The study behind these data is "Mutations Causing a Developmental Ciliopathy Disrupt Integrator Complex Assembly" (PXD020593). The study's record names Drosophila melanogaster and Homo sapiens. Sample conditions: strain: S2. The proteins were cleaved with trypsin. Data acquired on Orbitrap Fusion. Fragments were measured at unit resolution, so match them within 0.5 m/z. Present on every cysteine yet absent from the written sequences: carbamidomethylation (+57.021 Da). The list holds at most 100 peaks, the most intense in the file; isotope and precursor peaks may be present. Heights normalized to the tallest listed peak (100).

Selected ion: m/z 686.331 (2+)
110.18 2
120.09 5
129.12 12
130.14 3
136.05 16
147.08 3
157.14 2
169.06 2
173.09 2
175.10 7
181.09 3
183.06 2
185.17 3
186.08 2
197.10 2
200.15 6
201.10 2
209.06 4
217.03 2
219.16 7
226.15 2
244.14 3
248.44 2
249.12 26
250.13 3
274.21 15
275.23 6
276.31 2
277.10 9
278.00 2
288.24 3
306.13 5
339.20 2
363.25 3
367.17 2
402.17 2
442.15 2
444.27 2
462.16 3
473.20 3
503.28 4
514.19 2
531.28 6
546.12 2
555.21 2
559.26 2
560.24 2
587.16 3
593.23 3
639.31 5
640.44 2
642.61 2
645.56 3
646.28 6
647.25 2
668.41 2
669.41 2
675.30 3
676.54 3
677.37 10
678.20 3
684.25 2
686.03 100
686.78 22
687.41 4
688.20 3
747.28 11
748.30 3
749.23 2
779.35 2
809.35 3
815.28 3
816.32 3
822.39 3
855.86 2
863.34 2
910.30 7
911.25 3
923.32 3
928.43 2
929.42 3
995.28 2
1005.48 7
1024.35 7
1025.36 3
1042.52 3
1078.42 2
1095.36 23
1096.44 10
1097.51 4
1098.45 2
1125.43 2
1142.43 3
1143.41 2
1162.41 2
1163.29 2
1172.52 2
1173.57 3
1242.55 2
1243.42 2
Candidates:
* YIANYTDENIR | 0.99
Elemental formula: C60H90N16O21
Calculated monoisotopic mass: 1370.6466 Da
Matched intensity: 29%
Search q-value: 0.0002
Protein: Mediator of RNA polymerase II transcription subunit 7 (MED7, Q9GYV9)
Protein positions: 18-28
Precursor neutral mass: 1370.647 Da
Residues whose order the peaks leave open: Y1-I2
Peak annotations:
157.14	y1-H2O
175.10	y1
249.12	a2
277.10	b2
288.24	y2
402.17	y3
462.16	b4
514.19	y4-NH3
531.28	y4
646.28	y5
647.25	y5 M+1
677.37	p-H2O^2+
747.28	y6
748.30	y6 M+1
910.30	y7
911.25	y7 M+1
1024.35	y8
1025.36	y8 M+1
1078.42	y9-NH3
1095.36	y9
1096.44	y9 M+1